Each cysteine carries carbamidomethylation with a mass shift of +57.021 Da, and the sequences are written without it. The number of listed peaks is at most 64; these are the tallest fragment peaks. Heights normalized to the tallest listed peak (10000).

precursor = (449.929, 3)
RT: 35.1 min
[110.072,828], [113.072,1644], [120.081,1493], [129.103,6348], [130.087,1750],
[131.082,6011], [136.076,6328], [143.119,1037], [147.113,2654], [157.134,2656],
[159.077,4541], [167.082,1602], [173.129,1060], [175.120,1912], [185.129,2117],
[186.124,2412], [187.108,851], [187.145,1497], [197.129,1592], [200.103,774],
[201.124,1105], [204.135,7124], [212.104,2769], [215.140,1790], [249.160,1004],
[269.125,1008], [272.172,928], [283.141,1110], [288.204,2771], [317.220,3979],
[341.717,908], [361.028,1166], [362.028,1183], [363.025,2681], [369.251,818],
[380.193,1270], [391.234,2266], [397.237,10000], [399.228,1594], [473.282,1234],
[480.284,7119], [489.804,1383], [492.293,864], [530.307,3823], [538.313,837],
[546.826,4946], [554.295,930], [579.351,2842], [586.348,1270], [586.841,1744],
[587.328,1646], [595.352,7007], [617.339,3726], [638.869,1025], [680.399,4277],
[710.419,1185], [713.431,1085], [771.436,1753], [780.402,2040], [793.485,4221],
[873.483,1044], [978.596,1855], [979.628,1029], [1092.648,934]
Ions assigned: 129.10 y1-H2O, 130.09 y1-NH3, 131.08 a2, 136.08 imm Y, 147.11 y1, 159.08 b2, 173.13 internal TV-CO, 186.12 y2-H2O, 187.11 y2-NH3, 187.15 internal LT-CO, 197.13 internal LT-H2O, 201.12 internal TV, 204.14 y2, 212.10 internal PN, 215.14 internal LT, 269.13 internal PNG, 317.22 y3, 397.24 y11 3+, 480.28 y4, 489.80 y9 2+, 538.31 y10-NH3 2+, 546.83 y10 2+, 579.35 y5, 586.35 y11-H2O 2+, 586.84 y11-NH3 2+, 595.35 y11 2+, 638.87 y12 2+, 680.40 y6, 793.49 y7, 978.60 y9, 1092.65 y10
Rank 1: ASPNGKLTVYLGK, firm
Chemical formula: C61H102N16O18; Explained intensity: 66%; Backbone bonds with an ion: 11 of 12; Protein match: Beta-arrestin-1 (ARRB1, P49407); Neutral mass: 1346.765 Da

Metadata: Taxon: Homo sapiens. Proteins were cut into peptides with trypsin. Acquired with HCD fragmentation.